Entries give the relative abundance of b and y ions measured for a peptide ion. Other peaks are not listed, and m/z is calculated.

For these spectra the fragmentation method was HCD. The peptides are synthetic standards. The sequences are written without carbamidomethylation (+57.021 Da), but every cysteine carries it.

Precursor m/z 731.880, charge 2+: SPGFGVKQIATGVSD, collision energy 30
134.045   0.10 y1
185.092   0.14 b2
221.077   1.00 y2
242.114   0.14 b3
320.145   0.14 y3
377.167   0.06 y4
389.182   0.14 b4
478.214   0.11 y5
545.272   0.24 b6
572.311   0.40 b12(2+)
621.846   0.16 b13(2+)
665.362   0.10 b14(2+)
688.364   0.06 y14(2+)
801.425   0.11 b8
914.509   0.25 b9
918.489   0.11 y9
985.547   0.37 b10
1074.579   0.10 y11
1086.594   0.19 b11
1143.616   0.43 b12
1242.684   0.33 b13

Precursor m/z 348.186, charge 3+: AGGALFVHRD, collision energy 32
129.066   0.18 b2
186.087   0.28 b3
214.106   0.10 y3(2+)
257.124   0.04 b4
263.640   0.05 y4(2+)
290.146   0.16 y2
337.174   0.09 y5(2+)
393.716   0.06 y6(2+)
427.205   0.46 y3
526.273   0.73 y4
673.342   1.00 y5
786.426   0.20 y6

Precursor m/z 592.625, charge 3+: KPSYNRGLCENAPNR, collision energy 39
157.097   0.07 b3(2+)
175.119   0.19 y1
226.155   0.07 b2
229.130   0.04 y4(2+)
289.162   0.01 y2
386.215   0.17 y3
457.252   0.10 y4
571.295   0.14 y5
590.293   0.01 b5
593.791   0.01 y10(2+)
650.812   0.05 y11(2+)
660.312   0.01 b11(2+)
700.337   0.06 y6
732.344   0.11 y12(2+)
775.860   0.48 y13(2+)
824.386   1.00 y14(2+)
860.368   0.08 y7
973.452   0.02 y8
1030.474   0.14 y9

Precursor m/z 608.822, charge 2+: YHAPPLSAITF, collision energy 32
166.086   0.66 y1
267.134   0.97 y2
283.640   0.04 b5(2+)
301.130   0.32 b2
340.182   0.05 b6(2+)
372.167   0.33 b3
383.698   0.08 b7(2+)
419.216   0.07 b8(2+)
526.282   0.14 b10(2+)
679.356   0.09 b6
766.388   0.20 b7
837.425   1.00 b8
950.509   0.29 b9

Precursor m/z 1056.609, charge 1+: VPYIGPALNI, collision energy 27
197.128   0.09 b2
246.145   0.09 y2
359.229   0.08 y3
360.192   0.26 b3
473.276   0.21 b4
527.319   0.69 y5
530.297   0.18 b5
584.340   1.00 y6
697.424   0.36 y7
698.387   0.30 b7
811.471   0.50 b8
860.488   0.10 y8
925.514   0.34 b9
957.540   0.39 y9

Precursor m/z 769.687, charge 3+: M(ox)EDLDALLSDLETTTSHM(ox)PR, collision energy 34
175.119   0.30 y1
272.172   0.55 y2
277.085   0.60 b2
392.112   1.00 b3
419.207   0.19 y3
473.724   0.14 y8(2+)
505.196   0.08 b4
538.245   0.06 y9(2+)
556.266   0.21 y4
594.788   0.19 y10(2+)
620.223   0.17 b5
643.298   0.29 y5
652.301   0.05 y11(2+)
691.260   0.19 b6
695.817   0.33 y12(2+)
744.346   0.41 y6
752.359   0.32 y13(2+)
804.344   0.20 b7
808.901   0.14 y14(2+)
844.420   0.19 y15(2+)
845.393   0.35 y7
901.933   0.13 y16(2+)
946.441   0.54 y8
1075.484   0.36 y9
1188.568   0.13 y10
1303.595   0.15 y11
1390.627   0.33 y12
1503.711   0.08 y13

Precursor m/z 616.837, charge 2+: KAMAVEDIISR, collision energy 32
175.119   0.17 y1
200.139   0.23 b2
262.151   0.08 y2
331.180   0.15 b3
375.235   0.08 y3
402.217   0.18 b4
488.319   0.39 y4
501.285   0.15 b5
517.271   0.02 y9(2+)
603.346   0.26 y5
630.328   0.05 b6
732.389   0.67 y6
745.355   0.08 b7
831.457   0.63 y7
858.439   0.04 b8
902.494   0.79 y8
971.523   0.04 b9
1033.535   1.00 y9
1058.555   0.01 b10
1104.572   0.92 y10

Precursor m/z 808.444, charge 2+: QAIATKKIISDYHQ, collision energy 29
147.076   0.84 y1
200.103   0.42 b2
284.135   1.00 y2
313.187   0.46 b3
447.199   0.69 y3
485.272   0.16 b5
649.258   0.44 y5
708.896   0.60 y12(2+)
735.409   0.89 b13(2+)
744.414   0.43 y13(2+)
762.342   0.45 y6
875.426   0.33 y7
967.630   0.20 b9
1003.521   0.34 y8
1131.616   0.44 y9
1169.689   0.34 b11
1303.700   0.50 y11
1332.752   0.22 b12